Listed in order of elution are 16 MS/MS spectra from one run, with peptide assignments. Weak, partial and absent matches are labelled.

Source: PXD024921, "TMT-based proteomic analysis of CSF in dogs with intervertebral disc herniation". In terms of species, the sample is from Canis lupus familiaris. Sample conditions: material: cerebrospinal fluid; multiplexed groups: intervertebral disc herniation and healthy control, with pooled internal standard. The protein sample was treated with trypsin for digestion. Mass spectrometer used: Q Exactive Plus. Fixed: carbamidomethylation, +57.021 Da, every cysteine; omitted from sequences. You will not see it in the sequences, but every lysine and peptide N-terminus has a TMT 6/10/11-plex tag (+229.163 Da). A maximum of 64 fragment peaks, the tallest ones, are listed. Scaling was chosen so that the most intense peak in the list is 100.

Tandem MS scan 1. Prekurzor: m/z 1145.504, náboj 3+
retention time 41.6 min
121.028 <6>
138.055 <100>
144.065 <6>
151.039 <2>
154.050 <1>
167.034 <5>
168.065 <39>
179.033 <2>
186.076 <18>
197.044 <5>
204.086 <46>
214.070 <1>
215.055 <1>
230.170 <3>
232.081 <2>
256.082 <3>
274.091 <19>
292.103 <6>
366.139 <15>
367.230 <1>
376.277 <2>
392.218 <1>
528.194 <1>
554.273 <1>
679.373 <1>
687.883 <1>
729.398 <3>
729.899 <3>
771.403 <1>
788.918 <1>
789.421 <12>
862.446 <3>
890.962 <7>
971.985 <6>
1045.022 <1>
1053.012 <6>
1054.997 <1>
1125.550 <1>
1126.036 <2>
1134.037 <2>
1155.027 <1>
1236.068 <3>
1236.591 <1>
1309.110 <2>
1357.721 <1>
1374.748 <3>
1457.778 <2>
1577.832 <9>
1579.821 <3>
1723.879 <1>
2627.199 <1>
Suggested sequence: not identified

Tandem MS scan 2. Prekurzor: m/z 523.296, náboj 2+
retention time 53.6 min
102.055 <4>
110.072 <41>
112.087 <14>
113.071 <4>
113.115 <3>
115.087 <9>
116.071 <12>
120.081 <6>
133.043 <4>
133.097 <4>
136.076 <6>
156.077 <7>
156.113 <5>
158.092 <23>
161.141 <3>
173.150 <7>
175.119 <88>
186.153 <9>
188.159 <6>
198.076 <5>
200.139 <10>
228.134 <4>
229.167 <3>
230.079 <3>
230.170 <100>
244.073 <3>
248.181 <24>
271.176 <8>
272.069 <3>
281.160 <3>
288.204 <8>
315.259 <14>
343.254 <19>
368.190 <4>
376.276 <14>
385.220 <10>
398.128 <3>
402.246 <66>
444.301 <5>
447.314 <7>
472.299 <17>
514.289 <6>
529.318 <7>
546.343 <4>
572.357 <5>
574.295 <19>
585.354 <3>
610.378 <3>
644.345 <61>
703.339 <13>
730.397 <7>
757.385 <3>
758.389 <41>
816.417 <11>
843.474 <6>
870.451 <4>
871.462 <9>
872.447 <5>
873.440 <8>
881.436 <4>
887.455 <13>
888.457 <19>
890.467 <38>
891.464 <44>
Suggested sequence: LEGDNLR 0.90
Calculated mass: 1044.5767 Da
Source protein: Complement C3 (C3, A0A8C0NYP3)
Position in protein: 1252-1258
Peak labels:
175.119	y1 +R
288.204	y2 +L
402.246	y3 +N
574.295	y5 +GD
703.339	y6 +E
343.254	b1 +L
472.299	b2 +E
529.318	b3 +G
644.345	b4 +D
758.389	b5 +N
158.092	y1-NH3
271.176	y2-NH3
385.220	y3-NH3
315.259	a1
444.301	a2
730.397	a5
514.289	prec-H2O^2
200.139	int NL-CO
228.134	int NL
230.079	int DN
102.055	E immonium
112.087	R-NH3 immonium
230.170	intact tag

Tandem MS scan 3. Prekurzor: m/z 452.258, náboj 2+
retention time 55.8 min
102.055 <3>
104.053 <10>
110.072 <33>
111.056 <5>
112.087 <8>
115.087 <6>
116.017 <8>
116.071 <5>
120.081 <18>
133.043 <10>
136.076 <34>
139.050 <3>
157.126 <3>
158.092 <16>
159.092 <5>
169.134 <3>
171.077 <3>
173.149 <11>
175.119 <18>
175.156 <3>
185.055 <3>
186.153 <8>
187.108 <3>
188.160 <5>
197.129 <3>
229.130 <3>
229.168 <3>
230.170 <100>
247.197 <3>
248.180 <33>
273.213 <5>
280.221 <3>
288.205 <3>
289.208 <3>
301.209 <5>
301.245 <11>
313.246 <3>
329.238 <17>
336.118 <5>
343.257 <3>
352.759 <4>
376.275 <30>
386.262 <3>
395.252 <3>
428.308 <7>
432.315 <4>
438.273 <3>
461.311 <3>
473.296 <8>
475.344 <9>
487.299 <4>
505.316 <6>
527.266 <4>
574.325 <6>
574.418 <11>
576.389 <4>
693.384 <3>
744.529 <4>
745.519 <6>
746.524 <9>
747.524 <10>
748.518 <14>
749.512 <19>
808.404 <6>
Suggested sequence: unknown

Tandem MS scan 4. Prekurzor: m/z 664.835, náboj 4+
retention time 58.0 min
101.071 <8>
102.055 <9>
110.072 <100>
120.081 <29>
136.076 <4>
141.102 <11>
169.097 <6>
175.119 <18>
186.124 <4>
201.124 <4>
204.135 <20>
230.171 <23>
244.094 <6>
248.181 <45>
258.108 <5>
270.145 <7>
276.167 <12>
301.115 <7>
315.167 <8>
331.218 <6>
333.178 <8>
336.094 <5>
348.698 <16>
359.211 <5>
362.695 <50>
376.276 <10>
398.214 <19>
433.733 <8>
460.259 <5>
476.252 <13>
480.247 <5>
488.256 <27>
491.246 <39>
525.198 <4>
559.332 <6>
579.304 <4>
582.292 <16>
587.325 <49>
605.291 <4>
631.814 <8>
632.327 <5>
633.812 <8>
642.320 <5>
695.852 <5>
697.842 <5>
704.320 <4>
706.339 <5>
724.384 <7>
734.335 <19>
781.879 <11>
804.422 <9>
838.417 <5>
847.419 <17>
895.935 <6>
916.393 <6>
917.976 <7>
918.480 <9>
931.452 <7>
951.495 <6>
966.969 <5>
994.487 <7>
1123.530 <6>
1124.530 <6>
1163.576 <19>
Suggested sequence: unknown

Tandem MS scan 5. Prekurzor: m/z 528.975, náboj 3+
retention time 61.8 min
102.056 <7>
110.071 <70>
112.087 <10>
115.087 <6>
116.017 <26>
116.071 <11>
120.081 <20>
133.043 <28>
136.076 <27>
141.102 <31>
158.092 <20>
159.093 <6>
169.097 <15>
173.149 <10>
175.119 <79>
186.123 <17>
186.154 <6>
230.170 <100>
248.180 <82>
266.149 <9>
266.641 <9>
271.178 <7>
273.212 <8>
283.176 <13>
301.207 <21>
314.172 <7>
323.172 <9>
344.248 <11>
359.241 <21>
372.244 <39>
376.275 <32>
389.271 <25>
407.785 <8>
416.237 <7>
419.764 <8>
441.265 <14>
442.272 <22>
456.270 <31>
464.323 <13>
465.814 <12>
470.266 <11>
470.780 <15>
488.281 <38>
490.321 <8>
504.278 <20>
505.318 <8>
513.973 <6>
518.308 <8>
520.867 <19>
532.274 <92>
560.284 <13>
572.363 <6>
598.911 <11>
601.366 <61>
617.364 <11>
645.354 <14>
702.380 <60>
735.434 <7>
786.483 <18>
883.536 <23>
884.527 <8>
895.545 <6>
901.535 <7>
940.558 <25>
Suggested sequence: AACGIKDVHR 0.30
Peak labels:
175.119	y1 +R
883.536	y5
442.272	y5^2
301.207	b1 +A
372.244	b2 +A
532.274	b3 +C
702.380	b5 +GI
158.092	y1-NH3
273.212	a1
344.248	a2
504.278	a3
572.363	int KDV
110.071	H immonium
112.087	R-NH3 immonium
133.043	C(cam) immonium
230.170	intact tag

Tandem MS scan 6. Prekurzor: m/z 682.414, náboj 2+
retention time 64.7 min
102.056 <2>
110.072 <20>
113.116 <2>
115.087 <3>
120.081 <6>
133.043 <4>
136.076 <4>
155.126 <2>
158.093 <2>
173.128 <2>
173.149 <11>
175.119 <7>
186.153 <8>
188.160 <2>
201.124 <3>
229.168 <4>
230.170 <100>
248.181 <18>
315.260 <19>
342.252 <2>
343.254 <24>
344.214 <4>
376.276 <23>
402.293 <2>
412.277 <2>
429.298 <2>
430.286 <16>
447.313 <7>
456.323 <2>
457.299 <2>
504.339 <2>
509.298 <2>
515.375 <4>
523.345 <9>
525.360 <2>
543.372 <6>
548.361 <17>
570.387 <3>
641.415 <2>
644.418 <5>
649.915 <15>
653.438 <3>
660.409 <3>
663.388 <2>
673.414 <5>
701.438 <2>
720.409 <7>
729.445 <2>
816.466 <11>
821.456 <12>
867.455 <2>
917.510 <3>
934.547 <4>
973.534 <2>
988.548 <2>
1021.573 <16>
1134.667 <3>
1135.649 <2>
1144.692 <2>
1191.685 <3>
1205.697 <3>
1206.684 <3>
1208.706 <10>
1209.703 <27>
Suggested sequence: ISLTDTQK 0.75
Peak labels:
376.276	y1 +K
504.339	y2 +Q
720.409	y4 +DT
821.456	y5 +T
934.547	y6 +L
1021.573	y7 +S
343.254	b1 +I
430.286	b2 +S
543.372	b3 +L
644.418	b4 +T
988.548	b7 +DTQ
917.510	y6-NH3
412.277	b2-H2O
525.360	b3-H2O
315.260	a1
402.293	a2
515.375	a3
673.414	prec-H2O^2
230.170	intact tag

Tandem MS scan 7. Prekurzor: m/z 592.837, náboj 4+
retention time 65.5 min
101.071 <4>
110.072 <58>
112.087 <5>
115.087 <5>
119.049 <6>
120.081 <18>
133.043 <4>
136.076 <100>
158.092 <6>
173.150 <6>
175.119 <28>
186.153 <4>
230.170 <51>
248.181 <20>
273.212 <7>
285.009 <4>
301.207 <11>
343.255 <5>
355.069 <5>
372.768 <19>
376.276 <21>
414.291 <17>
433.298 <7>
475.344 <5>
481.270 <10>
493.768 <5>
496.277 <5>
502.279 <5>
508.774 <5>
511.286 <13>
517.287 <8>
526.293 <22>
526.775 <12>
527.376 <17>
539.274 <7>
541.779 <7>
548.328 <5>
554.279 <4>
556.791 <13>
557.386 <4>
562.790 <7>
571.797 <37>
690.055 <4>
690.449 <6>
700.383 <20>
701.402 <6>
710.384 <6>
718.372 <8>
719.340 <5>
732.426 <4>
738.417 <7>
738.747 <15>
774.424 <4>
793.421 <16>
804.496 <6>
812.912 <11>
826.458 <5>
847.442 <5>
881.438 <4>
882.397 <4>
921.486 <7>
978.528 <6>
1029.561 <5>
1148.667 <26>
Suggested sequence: AILYNYQEREDIKVR 0.70
Peak labels:
175.119	y1 +R
372.768	y4^2 +IKV
701.402	y9^2
921.486	y12^2 +YNY
690.055	y14^3 +IL
301.207	b1 +A
414.291	b2 +I
527.376	b3 +L
812.912	b11^2
158.092	y1-NH3
774.424	y10-NH3^2
273.212	a1
101.071	Q immonium
112.087	R-NH3 immonium
136.076	Y immonium
230.170	intact tag

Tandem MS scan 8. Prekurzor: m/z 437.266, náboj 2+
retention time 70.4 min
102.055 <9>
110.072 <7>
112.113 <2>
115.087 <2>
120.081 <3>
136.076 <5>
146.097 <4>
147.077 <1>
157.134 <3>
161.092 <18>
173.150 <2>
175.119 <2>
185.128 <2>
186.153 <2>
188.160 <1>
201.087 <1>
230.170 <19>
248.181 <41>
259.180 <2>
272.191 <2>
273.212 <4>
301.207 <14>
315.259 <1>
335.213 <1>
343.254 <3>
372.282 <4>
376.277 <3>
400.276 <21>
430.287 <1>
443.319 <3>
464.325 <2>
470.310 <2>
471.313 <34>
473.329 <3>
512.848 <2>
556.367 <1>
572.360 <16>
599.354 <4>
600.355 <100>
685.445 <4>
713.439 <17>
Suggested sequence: AVAELAA 0.55
Peak labels:
161.092	y2 +AA
301.207	b1 +A
400.276	b2 +V
471.313	b3 +A
600.355	b4 +E
713.439	b5 +L
273.212	a1
372.282	a2
443.319	a3
572.360	a4
685.445	a5
157.134	int LA-CO
185.128	int LA
201.087	int AE
102.055	E immonium
230.170	intact tag

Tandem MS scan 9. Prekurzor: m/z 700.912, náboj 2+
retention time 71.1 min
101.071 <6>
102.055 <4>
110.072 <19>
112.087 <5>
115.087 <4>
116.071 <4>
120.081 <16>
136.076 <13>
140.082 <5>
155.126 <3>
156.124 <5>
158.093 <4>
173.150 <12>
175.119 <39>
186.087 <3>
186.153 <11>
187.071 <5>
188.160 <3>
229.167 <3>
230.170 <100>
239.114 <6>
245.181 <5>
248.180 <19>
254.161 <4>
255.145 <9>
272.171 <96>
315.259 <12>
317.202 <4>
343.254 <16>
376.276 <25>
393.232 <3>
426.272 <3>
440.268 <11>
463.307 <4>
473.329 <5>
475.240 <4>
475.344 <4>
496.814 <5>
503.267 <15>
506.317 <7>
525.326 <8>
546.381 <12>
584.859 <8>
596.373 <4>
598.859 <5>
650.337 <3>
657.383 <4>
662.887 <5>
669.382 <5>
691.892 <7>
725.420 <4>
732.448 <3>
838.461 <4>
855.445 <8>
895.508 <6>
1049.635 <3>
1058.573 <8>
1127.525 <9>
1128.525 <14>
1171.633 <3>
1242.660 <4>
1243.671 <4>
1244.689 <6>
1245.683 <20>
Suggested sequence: YLYAVGEK 0.40
Peak labels:
376.276	y1 +K
732.448	y5
895.508	y6 +Y
393.232	b1 +Y
506.317	b2 +L
669.382	b3 +Y
102.055	E immonium
136.076	Y immonium
230.170	intact tag

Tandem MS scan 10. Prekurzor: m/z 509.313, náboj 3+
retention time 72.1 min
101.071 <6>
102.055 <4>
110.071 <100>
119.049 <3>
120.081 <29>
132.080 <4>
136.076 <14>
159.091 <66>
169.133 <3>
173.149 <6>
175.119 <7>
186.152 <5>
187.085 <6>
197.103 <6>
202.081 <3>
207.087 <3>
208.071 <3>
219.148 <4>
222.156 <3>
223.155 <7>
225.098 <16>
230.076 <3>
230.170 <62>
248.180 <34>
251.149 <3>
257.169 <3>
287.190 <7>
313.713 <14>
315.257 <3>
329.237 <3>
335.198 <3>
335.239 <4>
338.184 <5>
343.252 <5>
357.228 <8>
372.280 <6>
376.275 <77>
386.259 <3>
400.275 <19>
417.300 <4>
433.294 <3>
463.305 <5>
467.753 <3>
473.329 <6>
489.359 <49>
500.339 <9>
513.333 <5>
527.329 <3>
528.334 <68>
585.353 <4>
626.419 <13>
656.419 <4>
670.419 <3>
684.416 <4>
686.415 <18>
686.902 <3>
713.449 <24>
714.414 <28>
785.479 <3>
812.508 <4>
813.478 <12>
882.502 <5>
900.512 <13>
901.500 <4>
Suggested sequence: unidentified

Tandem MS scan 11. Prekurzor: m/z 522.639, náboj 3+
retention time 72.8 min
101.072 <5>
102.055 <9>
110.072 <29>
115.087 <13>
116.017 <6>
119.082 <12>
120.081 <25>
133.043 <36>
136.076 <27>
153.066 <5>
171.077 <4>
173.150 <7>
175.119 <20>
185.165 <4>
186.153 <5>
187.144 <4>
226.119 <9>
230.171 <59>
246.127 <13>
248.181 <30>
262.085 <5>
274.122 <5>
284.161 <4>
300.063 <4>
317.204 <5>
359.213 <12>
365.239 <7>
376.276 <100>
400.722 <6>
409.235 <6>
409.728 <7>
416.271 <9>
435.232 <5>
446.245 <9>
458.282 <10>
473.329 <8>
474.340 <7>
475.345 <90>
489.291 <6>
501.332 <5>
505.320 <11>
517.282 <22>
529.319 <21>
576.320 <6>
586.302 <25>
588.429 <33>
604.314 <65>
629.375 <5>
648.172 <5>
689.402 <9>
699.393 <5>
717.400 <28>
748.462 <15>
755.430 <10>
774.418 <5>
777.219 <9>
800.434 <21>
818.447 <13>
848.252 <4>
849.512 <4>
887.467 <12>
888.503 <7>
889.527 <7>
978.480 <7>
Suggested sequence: ESASLTCLVK 0.99
Calculated mass: 1564.8900 Da
Peak labels:
376.276	y1 +K
475.345	y2 +V
588.429	y3 +L
748.462	y4 +C
849.512	y5 +T
359.213	b1 +E
446.245	b2 +S
517.282	b3 +A
604.314	b4 +S
717.400	b5 +L
818.447	b6 +T
978.480	b7 +C
586.302	b4-H2O
699.393	b5-H2O
800.434	b6-H2O
489.291	a3
576.320	a4
689.402	a5
246.127	int CL-CO
262.085	int TC
274.122	int CL
102.055	E immonium
133.043	C(cam) immonium
230.171	intact tag

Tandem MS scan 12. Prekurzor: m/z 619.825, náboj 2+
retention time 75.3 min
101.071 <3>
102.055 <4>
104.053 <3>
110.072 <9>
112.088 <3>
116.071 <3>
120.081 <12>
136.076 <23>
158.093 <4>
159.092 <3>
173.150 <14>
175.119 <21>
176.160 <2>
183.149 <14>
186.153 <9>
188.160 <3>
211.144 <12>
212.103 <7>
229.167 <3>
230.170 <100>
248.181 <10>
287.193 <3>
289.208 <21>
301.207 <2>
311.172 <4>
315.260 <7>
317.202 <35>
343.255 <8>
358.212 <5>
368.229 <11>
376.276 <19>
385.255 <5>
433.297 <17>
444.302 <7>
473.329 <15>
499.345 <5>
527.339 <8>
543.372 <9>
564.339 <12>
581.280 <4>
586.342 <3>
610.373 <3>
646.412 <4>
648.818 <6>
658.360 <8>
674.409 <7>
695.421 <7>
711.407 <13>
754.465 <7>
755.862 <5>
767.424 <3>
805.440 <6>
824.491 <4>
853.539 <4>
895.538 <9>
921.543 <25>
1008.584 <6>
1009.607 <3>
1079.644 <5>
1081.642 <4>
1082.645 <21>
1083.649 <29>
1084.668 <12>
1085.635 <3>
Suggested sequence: AIEDFMQR 0.60
Peak labels:
175.119	y1 +R
581.280	y4 +FMQ
301.207	b1 +A
658.360	b4 +IED
158.093	y1-NH3
101.071	Q immonium
102.055	E immonium
104.053	M immonium
112.088	R-NH3 immonium
120.081	F immonium
230.170	intact tag
Apparently also in the isolation window: SPLFMGK (2+, m/z 619.37): y1 376.276, y2 433.297, b3 527.339, y3 564.339, b4 674.409, y4 711.407, y5 824.491, y6 921.543

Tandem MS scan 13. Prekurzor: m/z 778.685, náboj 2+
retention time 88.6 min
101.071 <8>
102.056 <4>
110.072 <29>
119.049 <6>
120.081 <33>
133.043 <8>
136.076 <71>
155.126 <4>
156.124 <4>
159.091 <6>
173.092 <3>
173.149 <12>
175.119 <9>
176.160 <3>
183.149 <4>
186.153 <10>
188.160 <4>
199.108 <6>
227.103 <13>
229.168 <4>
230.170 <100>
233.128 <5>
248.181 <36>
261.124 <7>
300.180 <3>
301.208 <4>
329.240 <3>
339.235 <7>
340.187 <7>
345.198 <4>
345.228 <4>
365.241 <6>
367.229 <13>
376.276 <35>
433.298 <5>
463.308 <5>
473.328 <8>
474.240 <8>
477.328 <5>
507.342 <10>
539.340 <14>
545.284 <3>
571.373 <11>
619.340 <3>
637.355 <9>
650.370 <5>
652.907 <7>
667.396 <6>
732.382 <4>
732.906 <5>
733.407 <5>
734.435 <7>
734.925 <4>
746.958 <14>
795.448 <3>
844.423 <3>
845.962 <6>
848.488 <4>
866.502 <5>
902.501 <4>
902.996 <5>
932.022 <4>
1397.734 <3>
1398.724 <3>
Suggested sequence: unidentified

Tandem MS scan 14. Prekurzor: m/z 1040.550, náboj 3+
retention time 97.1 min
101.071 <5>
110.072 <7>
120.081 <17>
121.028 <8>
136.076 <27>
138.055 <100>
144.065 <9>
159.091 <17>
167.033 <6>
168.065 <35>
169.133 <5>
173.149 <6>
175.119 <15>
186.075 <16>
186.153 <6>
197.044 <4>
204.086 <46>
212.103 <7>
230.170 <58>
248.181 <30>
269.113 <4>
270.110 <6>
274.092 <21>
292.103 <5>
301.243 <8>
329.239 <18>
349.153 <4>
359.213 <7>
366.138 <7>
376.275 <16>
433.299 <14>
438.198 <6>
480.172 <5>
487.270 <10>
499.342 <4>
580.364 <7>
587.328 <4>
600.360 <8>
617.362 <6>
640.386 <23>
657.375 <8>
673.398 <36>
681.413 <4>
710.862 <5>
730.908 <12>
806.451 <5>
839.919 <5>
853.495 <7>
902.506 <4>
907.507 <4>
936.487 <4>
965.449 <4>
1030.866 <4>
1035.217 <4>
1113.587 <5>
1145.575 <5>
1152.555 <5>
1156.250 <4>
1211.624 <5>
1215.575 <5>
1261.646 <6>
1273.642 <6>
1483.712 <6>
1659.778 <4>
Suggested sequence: unknown

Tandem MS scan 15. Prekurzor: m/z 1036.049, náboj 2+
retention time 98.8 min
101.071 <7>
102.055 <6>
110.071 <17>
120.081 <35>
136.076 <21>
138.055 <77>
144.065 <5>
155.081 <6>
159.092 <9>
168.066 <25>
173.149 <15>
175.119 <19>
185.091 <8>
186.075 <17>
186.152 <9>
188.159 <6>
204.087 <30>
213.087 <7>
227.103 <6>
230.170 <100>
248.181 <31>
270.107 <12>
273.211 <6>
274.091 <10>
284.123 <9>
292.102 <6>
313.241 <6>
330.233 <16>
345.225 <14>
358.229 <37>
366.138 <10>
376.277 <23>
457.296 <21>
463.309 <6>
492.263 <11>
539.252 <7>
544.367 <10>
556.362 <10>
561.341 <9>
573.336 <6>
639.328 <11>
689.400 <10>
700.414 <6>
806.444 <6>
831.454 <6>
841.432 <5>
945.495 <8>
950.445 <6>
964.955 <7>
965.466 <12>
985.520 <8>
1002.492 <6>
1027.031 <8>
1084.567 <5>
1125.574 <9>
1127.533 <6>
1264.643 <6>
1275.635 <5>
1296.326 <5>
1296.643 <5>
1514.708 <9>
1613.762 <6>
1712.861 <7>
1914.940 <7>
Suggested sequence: unassigned

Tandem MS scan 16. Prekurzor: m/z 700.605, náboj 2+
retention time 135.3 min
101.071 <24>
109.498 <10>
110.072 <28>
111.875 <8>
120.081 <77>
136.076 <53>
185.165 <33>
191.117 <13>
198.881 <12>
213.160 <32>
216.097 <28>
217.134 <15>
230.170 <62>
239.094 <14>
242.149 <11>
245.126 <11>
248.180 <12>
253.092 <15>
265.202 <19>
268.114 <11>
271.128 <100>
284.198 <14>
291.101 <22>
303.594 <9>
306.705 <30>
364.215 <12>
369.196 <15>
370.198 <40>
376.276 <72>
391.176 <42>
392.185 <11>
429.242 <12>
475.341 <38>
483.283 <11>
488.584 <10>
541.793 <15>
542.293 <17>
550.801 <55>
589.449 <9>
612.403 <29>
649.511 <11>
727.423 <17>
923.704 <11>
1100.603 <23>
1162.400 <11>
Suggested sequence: unassigned